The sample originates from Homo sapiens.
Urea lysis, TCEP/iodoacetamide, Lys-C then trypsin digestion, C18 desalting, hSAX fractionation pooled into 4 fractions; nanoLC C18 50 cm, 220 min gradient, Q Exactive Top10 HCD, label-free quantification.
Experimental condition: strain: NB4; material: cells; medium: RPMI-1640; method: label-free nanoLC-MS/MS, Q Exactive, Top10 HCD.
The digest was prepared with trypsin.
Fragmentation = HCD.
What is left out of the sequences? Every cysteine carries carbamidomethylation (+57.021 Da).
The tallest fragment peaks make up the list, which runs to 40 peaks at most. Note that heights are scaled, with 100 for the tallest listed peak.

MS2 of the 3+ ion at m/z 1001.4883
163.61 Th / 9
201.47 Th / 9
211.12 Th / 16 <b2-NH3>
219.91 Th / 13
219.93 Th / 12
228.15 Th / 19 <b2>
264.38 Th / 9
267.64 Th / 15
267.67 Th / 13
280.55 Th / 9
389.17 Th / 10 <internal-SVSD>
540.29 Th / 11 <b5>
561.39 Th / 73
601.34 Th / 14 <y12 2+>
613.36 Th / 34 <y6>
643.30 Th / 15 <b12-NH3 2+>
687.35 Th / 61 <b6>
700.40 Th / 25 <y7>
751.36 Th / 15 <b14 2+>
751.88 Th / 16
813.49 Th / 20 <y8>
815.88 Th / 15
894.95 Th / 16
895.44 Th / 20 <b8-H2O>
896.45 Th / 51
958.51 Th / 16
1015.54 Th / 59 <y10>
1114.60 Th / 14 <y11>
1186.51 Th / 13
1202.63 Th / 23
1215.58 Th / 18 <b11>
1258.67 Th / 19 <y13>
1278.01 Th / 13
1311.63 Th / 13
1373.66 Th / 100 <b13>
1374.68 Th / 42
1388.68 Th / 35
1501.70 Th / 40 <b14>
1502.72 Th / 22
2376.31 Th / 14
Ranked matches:
  ARPSQFPEQSSSAQQN(+0.98)GSVSDISPVQAAK (confidence 0.55)
  ARPSQFPEQSSSAQQ(+0.98)NGSVSDISPVQAAK (confidence 0.30)
The fragments leave the site open.
Measured neutral mass: 3001.443 Da